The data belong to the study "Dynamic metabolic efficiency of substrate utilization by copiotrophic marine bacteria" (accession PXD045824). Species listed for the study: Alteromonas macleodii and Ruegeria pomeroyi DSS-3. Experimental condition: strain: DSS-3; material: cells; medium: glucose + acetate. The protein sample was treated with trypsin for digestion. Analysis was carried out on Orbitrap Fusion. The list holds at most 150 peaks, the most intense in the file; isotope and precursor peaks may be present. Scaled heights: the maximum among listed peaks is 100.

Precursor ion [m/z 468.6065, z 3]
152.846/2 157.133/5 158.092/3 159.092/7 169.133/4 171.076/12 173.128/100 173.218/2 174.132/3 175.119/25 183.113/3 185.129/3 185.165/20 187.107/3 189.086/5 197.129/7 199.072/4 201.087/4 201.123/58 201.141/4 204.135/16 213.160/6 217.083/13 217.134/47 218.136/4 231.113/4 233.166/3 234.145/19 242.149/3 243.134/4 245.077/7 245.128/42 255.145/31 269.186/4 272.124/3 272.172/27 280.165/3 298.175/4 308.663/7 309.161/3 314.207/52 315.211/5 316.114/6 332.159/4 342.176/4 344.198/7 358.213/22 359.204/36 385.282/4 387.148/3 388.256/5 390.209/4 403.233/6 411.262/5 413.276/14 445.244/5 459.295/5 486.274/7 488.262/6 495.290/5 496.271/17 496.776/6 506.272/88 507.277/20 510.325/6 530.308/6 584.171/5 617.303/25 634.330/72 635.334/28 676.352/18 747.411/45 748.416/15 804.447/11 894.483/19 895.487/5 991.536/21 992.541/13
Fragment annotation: 158.092 = y1-17, 169.133 = int VP-28, 173.128 = a2, 174.132 = a2 isotope, 175.119 = y1, 183.113 = b2-18, 185.165 = int IV-28, 197.129 = int VP, 201.123 = b2, 213.160 = int IV, 242.149 = int LQ, 245.128 = y4-17^2, 255.145 = y2-17, 272.172 = y2, 308.663 = y5-18^2, 314.207 = b3, 315.211 = b3 isotope, 332.159 = int FSP, 342.176 = y3-17, 344.198 = int VPF, 358.213 = int PFL, 359.204 = y3, 385.282 = a4, 413.276 = b4, 486.274 = int PFLQ, 488.262 = y4-18, 496.271 = y8^2, 496.776 = y8^2 isotope, 506.272 = y4, 507.277 = y4 isotope, 510.325 = b5, 617.303 = y5-17, 634.330 = y5, 635.334 = y5 isotope, 747.411 = y6, 748.416 = y6 isotope, 894.483 = y7, 895.487 = y7 isotope, 991.536 = y8, 992.541 = y8 isotope
ID: SLIVPFLQFSPR
Estimated confidence: 0.99
Modified residues: none; Mass error: +0.3 ppm; Bond coverage: 10 of 11; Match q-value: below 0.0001; Source protein: Peptidyl-dipeptidase, putative (SPO0414, Q5LWC8); Location: 220-231; Measured neutral mass: 1402.798 Da; Order not fixed by the main ion series: S1-L2